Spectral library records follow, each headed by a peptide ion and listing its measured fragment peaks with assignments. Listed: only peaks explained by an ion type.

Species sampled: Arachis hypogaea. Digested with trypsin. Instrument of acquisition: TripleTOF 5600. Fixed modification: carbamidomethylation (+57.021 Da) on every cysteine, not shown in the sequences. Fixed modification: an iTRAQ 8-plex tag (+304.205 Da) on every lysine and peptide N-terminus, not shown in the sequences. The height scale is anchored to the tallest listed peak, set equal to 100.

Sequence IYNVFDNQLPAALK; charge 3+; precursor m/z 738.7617
m/z: 136.075 | I: 95 <imm. Y>
m/z: 240.133 | I: 20 <int(PAA)>
m/z: 390.295 | I: 8 <a1>
m/z: 402.273 | I: 7 <y5++>
m/z: 418.296 | I: 100 <b1>
m/z: 451.326 | I: 38 <y1>
m/z: 505.202 | I: 9 <int(FDNQ)>
m/z: 564.412 | I: 25 <y2>
m/z: 581.360 | I: 30 <b2>
m/z: 635.440 | I: 16 <y3>
m/z: 695.404 | I: 79 <b3>
m/z: 766.471 | I: 8 <a4>
m/z: 794.471 | I: 67 <b4>
m/z: 803.518 | I: 46 <y5>
m/z: 941.539 | I: 19 <b5>
m/z: 1056.575 | I: 12 <b6>
m/z: 1170.597 | I: 8 <b7>
m/z: 1298.658 | I: 11 <b8>
Assignment confidence: 99%